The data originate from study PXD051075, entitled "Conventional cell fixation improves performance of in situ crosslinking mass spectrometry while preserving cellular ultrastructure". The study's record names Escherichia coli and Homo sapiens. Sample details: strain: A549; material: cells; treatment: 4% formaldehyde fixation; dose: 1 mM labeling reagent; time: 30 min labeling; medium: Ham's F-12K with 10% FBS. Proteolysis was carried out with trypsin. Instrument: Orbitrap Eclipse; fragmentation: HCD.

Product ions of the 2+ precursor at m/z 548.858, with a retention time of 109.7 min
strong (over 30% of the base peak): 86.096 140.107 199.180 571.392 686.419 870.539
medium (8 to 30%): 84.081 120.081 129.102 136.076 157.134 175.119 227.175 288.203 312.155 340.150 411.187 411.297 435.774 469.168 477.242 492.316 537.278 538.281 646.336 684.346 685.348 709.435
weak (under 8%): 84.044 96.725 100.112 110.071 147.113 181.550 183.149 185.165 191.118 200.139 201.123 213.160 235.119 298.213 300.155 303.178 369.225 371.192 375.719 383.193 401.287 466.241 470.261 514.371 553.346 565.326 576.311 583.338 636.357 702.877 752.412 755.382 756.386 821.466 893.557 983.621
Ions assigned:
- y1, 175.119
- y2, 288.203
- y3, 401.287
- y4, 514.371
- y5, 571.392
- y6, 686.419
- y7, 870.539
- y7^2, 435.774
- y8, 983.621
- y8^2, 492.316
- b2, 227.175
- b3, 411.297
- a2, 199.180
- internal IK(prop), 298.213
- internal K(prop)D, 300.155
- internal IK(prop)DG, 470.261
- Imm-L/I, 86.096
Potential peptides:
#1 LIK(prop)DGLIIR (90%)
PTMs: propionylation on K3
Elemental formula: C51H93N13O13
Theoretical neutral mass: 1095.7016 Da
Share of listed intensity explained: 56%
Backbone bonds with an ion: 8 of 8
Protein match: Large ribosomal subunit protein eL19 (RPL19, P84098)
Taxon: Homo sapiens
Measured neutral mass: 1095.701 Da
Order not shown by the fragments: none